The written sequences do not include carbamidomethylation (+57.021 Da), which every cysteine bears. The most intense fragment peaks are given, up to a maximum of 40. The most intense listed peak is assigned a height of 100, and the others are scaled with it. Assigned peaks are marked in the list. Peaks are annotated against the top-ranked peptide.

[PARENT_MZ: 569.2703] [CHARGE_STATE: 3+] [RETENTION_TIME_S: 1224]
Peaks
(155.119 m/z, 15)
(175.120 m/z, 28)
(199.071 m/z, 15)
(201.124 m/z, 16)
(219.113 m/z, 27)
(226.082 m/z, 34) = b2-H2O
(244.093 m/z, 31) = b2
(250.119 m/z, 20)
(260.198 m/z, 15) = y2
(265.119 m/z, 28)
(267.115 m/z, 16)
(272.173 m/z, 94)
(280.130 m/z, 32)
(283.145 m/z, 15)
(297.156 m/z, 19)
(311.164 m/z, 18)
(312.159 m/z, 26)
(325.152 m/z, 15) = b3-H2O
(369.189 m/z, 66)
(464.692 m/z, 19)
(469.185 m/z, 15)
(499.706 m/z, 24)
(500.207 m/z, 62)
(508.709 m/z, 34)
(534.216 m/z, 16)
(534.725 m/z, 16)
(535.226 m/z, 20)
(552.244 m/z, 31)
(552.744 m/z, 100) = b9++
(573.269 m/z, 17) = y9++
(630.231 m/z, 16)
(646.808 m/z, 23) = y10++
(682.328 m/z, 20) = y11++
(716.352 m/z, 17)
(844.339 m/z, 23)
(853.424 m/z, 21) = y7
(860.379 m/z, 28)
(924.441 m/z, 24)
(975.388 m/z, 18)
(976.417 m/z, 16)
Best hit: ENVAFYEHNNNNLK (0.99)
Chemical formula: C74H108N22O25; Theoretical neutral mass: 1704.7856 Da; Error: +2.0 ppm; Intensity explained: 25%; Cleavages seen: 7 of 13; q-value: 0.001

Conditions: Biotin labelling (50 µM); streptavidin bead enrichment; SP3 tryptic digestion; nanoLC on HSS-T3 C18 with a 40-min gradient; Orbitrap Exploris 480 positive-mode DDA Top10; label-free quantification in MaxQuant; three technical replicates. Sample details: organism: Plasmodium falciparum; strain: NF54; extract: streptavidin pull-down of biotinylated proteins; method: nanoLC-MS/MS Orbitrap Exploris 480 DDA positive mode. Digest: trypsin. Ions fragmented via HCD.